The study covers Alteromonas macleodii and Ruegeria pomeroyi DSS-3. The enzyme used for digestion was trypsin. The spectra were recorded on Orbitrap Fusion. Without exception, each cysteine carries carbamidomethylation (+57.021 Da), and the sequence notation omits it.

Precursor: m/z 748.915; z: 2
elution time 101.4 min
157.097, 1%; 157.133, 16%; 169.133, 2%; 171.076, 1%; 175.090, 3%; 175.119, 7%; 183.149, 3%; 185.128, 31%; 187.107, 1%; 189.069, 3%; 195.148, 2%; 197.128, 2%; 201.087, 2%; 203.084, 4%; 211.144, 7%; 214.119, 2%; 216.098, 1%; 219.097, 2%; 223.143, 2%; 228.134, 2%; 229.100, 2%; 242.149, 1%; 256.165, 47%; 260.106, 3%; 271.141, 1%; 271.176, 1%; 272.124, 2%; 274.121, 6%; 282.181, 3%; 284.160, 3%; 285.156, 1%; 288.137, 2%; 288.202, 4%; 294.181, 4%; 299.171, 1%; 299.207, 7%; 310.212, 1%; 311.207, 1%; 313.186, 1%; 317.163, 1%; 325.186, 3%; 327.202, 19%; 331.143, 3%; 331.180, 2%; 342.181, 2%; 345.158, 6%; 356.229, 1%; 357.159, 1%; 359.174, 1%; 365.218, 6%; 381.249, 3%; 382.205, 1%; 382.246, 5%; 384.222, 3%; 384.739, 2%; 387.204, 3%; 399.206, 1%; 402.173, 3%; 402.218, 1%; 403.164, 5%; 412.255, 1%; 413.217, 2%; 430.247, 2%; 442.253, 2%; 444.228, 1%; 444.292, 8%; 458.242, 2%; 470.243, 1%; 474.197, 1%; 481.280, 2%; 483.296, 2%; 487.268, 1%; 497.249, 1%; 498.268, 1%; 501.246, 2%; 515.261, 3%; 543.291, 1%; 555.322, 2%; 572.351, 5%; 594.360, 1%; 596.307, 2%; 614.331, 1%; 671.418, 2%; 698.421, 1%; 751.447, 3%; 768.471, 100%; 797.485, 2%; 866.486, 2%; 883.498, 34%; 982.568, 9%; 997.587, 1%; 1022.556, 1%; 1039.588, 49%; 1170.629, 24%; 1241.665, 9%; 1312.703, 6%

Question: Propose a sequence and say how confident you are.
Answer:
1. ALAAMGVDPVQGVLR, probability 0.99

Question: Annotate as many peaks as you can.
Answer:
GV internal	157.097
a2	157.133
PV-CO internal	169.133
AM-CO internal	175.090
y1	175.119
b2	185.128
MG internal	189.069
PV internal	197.128
AM internal	203.084
VQ internal	228.134
b3	256.165
AMG internal	260.106
y2-NH3	271.176
GVD internal	272.124
AAM internal	274.121
VQG internal	285.156
MGV internal	288.137
y2	288.202
a4	299.207
PVQ internal	325.186
b4	327.202
AAMG internal	331.143
AMGV internal	359.174
PVQG internal	382.205
VQGV internal	384.222
y7++	384.739
LAAM internal	387.204
MGVD internal	403.164
a5	430.247
y8++	442.253
y4	444.292
b5	458.242
PVQGV internal	481.280
a6	487.268
b6-H2O	497.249
b6	515.261
y5-NH3	555.322
y5	572.351
PVQGVL internal	594.360
b7	614.331
y6	671.418
y7-NH3	751.447
y7	768.471
y8	883.498
y9	982.568
y10-NH3	1022.556
y10	1039.588
y11	1170.629
y12	1241.665
y13	1312.703

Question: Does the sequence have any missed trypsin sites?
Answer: Zero.